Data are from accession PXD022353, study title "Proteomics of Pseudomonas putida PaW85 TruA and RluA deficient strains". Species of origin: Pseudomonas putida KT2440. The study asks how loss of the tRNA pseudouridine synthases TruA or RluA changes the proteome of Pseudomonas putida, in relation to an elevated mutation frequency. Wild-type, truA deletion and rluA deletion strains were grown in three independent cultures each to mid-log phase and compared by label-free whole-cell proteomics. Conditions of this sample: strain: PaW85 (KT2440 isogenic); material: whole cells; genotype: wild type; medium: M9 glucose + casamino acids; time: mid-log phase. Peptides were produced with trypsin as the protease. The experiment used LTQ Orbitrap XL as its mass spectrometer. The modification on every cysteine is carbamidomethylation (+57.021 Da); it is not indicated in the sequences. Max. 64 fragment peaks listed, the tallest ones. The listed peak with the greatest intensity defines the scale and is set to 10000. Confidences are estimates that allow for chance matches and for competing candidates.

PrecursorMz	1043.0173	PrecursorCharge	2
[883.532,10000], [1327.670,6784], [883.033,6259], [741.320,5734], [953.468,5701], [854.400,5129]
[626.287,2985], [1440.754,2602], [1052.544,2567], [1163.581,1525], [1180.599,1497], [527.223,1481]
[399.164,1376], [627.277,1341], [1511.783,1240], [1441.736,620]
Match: AATSNEALFQVVLDVQNEH 99%
Elemental formula: C90H141N25O32
Theoretical neutral mass: 2084.0174 Da
Explained intensity: 71%
Cleavages seen: 11 of 18
Residues the ladder does not order: A1-E6, N17-H19
Labelled peaks:
- 1327.67: y11
- 741.32: y6
- 953.47: y8
- 854.40: y7
- 626.29: y5
- 1440.75: y12
- 1052.54: y9
- 1163.58: y10-17
- 1180.60: y10
- 527.22: y4
- 399.16: y3
- 627.28: b7-18
- 1511.78: y13
- 1441.74: b14-18